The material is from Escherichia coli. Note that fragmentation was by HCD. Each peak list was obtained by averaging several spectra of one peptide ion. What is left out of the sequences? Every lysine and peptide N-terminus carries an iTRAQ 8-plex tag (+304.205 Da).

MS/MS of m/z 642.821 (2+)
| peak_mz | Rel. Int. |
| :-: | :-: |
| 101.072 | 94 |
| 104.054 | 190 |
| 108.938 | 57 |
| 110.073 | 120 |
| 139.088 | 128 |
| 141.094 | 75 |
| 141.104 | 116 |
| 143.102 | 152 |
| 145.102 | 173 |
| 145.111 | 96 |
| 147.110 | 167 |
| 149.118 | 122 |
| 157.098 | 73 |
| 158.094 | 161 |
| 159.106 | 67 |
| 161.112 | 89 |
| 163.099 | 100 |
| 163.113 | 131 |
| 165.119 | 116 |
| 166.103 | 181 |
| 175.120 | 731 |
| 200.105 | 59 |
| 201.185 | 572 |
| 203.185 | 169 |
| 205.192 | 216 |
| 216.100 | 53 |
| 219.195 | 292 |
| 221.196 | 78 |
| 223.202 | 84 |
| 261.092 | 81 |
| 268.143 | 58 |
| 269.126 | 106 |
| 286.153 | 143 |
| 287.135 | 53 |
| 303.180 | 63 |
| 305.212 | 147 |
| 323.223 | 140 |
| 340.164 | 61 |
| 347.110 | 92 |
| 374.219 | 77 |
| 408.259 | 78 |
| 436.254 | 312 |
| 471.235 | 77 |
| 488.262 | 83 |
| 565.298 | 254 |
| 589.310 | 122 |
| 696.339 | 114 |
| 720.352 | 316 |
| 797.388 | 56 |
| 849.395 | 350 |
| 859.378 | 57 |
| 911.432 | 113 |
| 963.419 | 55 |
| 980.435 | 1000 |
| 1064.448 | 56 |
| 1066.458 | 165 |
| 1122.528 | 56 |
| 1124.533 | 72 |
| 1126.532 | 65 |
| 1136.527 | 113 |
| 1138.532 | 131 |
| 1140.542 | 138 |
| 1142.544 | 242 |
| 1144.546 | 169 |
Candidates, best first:
#1 MEMTNAQR 99%
Mods: only the fixed ones | Chemical formula: C44[13C]7H89N16[15N]O17S2 | Calculated mass: 1283.6269 Da | From protein: UPF0304 protein YfbU (yfbU, P0A8W8) | Organism: Escherichia coli
Peaks accounted for:
- 175.120: y1
- 303.180: y2
- 374.219: y3
- 488.262: y4
- 589.310: y5
- 720.352: y6
- 849.395: y7
- 436.254: b1
- 565.298: b2
- 696.339: b3
- 797.388: b4
- 911.432: b5
- 158.094: y1-NH3
- 286.153: y2-NH3
- 471.235: y4-NH3
- 408.259: a1
- 269.126: int. TNA-H2O
- 287.135: int. TNA
- 101.072: imm Q
- 104.054: imm M
- 305.212: whole tag